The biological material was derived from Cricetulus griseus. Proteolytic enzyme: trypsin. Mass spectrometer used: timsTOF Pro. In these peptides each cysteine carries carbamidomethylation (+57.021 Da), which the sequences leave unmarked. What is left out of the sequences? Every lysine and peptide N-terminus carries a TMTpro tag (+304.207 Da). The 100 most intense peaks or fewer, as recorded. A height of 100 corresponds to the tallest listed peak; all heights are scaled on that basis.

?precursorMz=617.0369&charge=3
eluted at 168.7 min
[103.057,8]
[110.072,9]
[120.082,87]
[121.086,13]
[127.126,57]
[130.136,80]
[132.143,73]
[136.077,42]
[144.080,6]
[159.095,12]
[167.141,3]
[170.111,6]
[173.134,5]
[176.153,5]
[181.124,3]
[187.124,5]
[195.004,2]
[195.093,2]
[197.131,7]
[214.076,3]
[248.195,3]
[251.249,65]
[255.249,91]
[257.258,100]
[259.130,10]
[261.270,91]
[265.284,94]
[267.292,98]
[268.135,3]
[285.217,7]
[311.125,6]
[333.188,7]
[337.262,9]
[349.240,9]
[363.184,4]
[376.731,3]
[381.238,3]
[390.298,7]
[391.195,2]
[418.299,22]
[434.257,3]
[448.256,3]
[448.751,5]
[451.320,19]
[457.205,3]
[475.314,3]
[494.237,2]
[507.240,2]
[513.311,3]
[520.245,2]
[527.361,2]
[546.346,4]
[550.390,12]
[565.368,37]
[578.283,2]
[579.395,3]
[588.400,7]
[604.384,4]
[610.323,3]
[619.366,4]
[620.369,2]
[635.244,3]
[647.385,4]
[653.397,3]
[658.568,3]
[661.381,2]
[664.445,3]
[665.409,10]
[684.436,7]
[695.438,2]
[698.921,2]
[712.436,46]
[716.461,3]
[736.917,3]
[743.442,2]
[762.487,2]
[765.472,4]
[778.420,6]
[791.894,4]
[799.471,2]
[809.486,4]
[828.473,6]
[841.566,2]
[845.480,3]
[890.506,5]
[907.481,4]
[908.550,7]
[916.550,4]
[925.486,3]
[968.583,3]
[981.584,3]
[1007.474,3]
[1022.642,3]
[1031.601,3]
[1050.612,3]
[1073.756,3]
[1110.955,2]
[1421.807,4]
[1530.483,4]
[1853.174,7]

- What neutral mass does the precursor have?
  In daltons, 1848.089, from (m/z − 1.00728) × 3.

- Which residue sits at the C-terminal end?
  K, that is, lysine.

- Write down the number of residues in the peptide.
  10 residues in total.

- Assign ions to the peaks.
  451.32	y_1 +K
550.39	y_2 +V
665.41	y_3 +D
828.47	y_4 +Y
418.30	b_1 +L
565.37	b_2 +F
712.44	b_3 +F
809.49	b_4 +P
908.55	b_5 +V
390.30	a_1
684.44	a_3
120.08	F immonium
136.08	Y immonium
127.13	reporter ion
130.14	reporter ion
132.14	reporter ion
121.09	F immonium 13C

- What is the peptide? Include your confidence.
  LFFPVIYDVK (good)

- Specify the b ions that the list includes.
  b1, b2, b3, b4 and b5.

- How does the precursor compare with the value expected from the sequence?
  Compared with the calculated m/z (617.0422), the error amounts to -8.5 ppm.

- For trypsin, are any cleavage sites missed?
  None present.